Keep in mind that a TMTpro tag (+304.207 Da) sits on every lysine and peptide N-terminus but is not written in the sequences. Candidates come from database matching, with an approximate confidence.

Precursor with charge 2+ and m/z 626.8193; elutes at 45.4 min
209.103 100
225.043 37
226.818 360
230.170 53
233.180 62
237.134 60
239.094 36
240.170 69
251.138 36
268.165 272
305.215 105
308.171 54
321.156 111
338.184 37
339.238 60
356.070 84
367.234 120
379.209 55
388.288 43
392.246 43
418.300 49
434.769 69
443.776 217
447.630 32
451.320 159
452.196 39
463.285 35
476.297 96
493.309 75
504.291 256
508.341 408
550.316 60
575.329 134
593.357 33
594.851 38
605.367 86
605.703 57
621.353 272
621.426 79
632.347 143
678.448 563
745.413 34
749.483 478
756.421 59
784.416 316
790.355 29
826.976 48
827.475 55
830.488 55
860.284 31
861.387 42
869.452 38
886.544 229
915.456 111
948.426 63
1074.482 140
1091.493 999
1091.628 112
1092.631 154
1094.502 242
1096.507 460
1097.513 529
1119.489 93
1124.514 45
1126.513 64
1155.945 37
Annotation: 338.184 [y2+ +YR], 790.355 [y6+], 861.387 [y7+ +A], 392.246 [b1+ +S], 463.285 [b2+ +A], 550.316 [b3+ +S], 621.353 [b4+ +A], 784.416 [b5+ +Y], 915.456 [b6+ +M], 321.156 [y2-NH3+], 452.196 [y3-NH3+], 593.357 [a4+], 756.421 [a5+], 305.215 [cleaved tag]
Top candidate: SASAYMYR, 75%
Measured neutral mass: 1251.624 Da

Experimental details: Protease used: trypsin. Recorded on Orbitrap Fusion Lumos.